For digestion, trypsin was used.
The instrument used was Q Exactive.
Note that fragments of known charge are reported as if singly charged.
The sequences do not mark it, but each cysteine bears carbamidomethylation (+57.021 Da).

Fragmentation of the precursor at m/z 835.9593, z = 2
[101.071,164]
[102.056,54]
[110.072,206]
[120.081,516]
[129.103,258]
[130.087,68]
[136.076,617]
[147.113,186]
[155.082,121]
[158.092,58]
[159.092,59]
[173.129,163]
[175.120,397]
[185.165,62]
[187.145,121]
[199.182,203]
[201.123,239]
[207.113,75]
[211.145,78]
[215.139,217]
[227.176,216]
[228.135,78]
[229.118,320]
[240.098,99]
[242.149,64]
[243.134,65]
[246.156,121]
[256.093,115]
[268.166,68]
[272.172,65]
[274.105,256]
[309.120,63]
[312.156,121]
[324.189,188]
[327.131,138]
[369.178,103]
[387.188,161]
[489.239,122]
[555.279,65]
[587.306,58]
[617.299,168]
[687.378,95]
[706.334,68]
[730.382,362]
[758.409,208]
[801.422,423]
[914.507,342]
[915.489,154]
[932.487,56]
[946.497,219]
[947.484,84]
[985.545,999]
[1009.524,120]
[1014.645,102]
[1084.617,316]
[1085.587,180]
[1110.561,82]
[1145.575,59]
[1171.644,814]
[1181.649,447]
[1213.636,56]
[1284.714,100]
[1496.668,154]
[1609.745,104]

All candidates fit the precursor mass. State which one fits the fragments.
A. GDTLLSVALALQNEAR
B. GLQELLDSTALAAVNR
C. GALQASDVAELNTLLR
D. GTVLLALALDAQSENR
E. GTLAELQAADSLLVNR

A; GDTLLSVALALQNEAR. A count of matched b and y ions gives 14 for A, 1 for B, 2 for C, 1 for D and 1 for E.

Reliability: 99%
Fragment assignments: 985.545 [y9], 1171.644 [y11], 801.422 [y7], 175.120 [y1], 730.382 [y6], 914.507 [y8], 1084.617 [y10], 274.105 [b3], 201.123 [internal LS], 215.139 [internal TL], 227.176 [internal LL], 199.182 [internal LL-CO], 617.299 [y5], 101.071 [immonium Q], 173.129 [internal LS-CO], 387.188 [b4], 489.239 [y4], 187.145 [internal TL-CO], 246.156 [y2], 256.093 [b3-H2O], 369.178 [b4-H2O], 1284.714 [y12], 242.149 [internal LQ], 587.306 [b6], 158.092 [y1-NH3], 102.056 [immonium E]